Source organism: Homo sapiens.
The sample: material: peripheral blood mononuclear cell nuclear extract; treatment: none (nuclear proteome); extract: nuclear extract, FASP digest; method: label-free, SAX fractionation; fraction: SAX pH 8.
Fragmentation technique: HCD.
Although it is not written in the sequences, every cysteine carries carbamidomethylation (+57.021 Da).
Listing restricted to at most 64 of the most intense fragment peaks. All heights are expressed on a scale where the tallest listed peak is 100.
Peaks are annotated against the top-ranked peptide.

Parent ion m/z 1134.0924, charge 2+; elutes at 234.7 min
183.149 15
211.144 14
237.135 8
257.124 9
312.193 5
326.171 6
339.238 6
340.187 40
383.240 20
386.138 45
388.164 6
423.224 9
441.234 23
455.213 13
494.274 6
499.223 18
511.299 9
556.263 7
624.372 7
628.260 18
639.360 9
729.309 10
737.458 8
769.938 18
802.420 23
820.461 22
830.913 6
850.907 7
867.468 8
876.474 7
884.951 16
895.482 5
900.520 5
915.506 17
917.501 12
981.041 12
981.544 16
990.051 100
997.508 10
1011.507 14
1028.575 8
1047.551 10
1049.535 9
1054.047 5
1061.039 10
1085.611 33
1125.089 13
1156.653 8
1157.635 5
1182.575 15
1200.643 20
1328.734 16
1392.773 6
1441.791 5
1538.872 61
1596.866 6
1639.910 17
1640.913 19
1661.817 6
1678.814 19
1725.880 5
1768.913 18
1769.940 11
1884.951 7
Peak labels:
internal PL-CO 183.149
internal PL 211.144
internal HV 237.135
internal QQ 257.124
internal TPI 312.193
internal DPL 326.171
internal PIK 339.238
internal PLE 340.187
y3 383.240
b3 386.138
internal PLET 441.234
internal DPLE 455.213
y4-NH3 494.274
b4 499.223
y4 511.299
internal PIKDGI 624.372
b5 628.260
y5 639.360
b6 729.309
y13++ 769.938
y6 802.420
y14++ 820.461
y15-NH3++ 876.474
y7 915.506
y17-H2O++ 981.041
y17-NH3++ 981.544
y17++ 990.051
b17++ 1011.507
b9-H2O 1049.535
b18++ 1061.039
y9 1085.611
prec-H2O++ 1125.089
b10 1182.575
y10 1200.643
y11 1328.734
y13 1538.872
y14 1639.910
y14 isotope 1640.913
b16 1884.951
First choice: [+42.0106]-MDPLETPIKDGILYQQHVK (prob. 99%)
Modified residues: acetylation on the N-terminus | Formula: C102H163N25O31S | Theoretical neutral mass: 2266.1668 Da | Error: +1.5 ppm | Matched intensity: 78% | Protein: Docking protein 3 (DOK3, Q7L591) | Residues: 57-75 | Species: Homo sapiens | Neutral mass: 2266.170 Da | Order taken from the database: M1-D2, P7-I8, G11-I12